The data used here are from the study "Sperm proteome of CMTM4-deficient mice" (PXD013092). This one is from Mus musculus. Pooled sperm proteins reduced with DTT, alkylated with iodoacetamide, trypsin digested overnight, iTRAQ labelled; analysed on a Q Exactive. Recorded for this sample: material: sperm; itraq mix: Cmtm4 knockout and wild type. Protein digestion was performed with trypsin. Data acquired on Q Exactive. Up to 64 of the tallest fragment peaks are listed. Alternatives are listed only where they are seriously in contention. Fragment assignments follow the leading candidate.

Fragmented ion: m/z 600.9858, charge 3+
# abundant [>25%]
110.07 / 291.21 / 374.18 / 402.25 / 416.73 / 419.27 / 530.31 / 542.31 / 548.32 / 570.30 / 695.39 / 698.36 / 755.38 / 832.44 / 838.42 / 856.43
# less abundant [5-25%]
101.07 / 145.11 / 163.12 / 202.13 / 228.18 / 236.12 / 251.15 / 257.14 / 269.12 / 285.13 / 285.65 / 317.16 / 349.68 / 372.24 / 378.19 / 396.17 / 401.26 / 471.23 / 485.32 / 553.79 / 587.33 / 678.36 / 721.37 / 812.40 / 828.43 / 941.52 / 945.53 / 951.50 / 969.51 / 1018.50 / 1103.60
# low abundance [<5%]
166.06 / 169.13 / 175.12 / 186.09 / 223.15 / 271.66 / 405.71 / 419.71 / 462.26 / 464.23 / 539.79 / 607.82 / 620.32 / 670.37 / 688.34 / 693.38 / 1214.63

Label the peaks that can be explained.
* 291.21 = y1
* 419.27 = y2
* 548.32 = y3
* 695.39 = y4
* 832.44 = y5
* 416.73 = y5(2+)
* 945.53 = y6
* 1103.60 = y8
* 202.13 = b1
* 317.16 = b2
* 374.18 = b3
* 471.23 = b4
* 570.30 = b5
* 698.36 = b6
* 755.38 = b7
* 856.43 = b8
* 969.51 = b9
* 553.79 = b10(2+)
* 401.26 = y2-H2O
* 402.25 = y2-NH3
* 530.31 = y3-H2O
* 678.36 = y4-NH3
* 1214.63 = y9-NH3
* 607.82 = y9-NH3(2+)
* 838.42 = b8-H2O
* 951.50 = b9-H2O
* 542.31 = a5
* 670.37 = a6
* 828.43 = a8
* 941.52 = a9
* 186.09 = QG internal
* 223.15 = IH-CO internal
* 251.15 = IH internal
* 257.14 = HF-CO internal
* 285.13 = HF internal
* 101.07 = immonium Q
* 110.07 = immonium H
* 145.11 = cleaved tag

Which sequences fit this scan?
[iTRAQ4plex]-GDGPVQGTIHFEQK[iTRAQ4plex] (prob. 99%)

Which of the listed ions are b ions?
b1, b2, b3, b4, b5, b6, b7, b8, b9 and b10.